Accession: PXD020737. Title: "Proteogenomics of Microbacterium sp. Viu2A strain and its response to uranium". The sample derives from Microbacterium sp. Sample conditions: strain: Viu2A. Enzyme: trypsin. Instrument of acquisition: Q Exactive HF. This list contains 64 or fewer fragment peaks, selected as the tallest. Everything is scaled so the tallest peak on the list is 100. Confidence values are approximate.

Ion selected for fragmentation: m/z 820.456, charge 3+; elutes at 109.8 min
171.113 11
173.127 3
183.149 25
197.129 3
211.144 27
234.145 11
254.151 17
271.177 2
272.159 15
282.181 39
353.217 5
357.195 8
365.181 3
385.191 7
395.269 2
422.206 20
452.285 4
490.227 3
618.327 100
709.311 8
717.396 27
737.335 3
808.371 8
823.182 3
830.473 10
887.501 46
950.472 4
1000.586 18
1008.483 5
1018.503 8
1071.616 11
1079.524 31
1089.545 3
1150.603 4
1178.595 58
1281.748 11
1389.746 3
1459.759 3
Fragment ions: 234.15 (y2), 365.18 (y3), 422.21 (y4), 618.33 (y6), 717.40 (y7), 830.47 (y8), 887.50 (y9), 1000.59 (y10), 1071.62 (y11), 1281.75 (y13), 171.11 (b2), 272.16 (b3), 950.47 (b9), 1079.52 (b10), 1178.60 (b11), 1459.76 (b14), 254.15 (b3-H2O), 353.22 (b4-H2O), 1150.60 (a11), 183.15 (internal-PL-CO), 197.13 (internal-VP), 211.14 (internal-PL), 282.18 (internal-PLA), 357.20 (internal-VAW), 385.19 (internal-PVGM), 452.29 (internal-PLALG)
Plausible peptides:
#1 VATVAWANHEVPLALGIVPVGMSK (prob. 99%)
PTMs: none | Observed mass: 2458.346 Da